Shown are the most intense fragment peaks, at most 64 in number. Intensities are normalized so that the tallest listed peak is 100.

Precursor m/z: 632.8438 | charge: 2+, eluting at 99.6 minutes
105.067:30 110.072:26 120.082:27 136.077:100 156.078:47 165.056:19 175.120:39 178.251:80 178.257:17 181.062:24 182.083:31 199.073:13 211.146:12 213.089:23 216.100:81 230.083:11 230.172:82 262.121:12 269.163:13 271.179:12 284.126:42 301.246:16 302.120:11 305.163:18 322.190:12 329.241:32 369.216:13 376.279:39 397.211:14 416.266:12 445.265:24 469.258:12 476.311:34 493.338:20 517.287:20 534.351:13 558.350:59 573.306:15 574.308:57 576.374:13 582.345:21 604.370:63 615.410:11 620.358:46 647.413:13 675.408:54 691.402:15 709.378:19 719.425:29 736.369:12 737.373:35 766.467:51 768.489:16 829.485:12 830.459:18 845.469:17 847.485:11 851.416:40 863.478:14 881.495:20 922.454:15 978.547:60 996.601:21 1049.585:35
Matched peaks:
y1 +R: 175.12
y2 +F: 322.19
y3 +F: 469.26
y4 +L: 582.35
y6 +AI: 766.47
y7 +D: 881.50
y8 +P: 978.55
y9 +A: 1049.59
b2 +SQ: 216.10
y2-NH3: 305.16
y7-H2O: 863.48
b2-NH3: 199.07
internal APD: 284.13
internal PDAI: 397.21
Imm-F: 120.08
Possible peptides: {"SQAPDAILFFR": "99%"}
Modified residues: none
Calculated mass: 1263.6612 Da
Precursor error: +9.4 ppm
Matched intensity: 25%
Bond coverage: 8 of 10
Taxon: Desulfitobacterium hafniense
Neutral mass: 1263.673 Da

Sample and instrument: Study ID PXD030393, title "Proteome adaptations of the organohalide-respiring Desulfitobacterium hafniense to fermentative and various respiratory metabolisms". The sample was prepared from Desulfitobacterium hafniense DCB-2. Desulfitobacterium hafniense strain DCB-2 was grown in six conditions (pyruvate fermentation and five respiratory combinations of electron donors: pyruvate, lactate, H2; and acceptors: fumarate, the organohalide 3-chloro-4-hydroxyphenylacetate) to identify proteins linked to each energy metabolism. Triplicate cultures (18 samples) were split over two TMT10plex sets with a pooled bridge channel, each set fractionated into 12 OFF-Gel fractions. The sample: strain: DCB-2; material: cells; extract: OFF-Gel peptide fraction; fraction: 05. The digestion used trypsin. MS instrument: Orbitrap Fusion Lumos | fragmentation: HCD.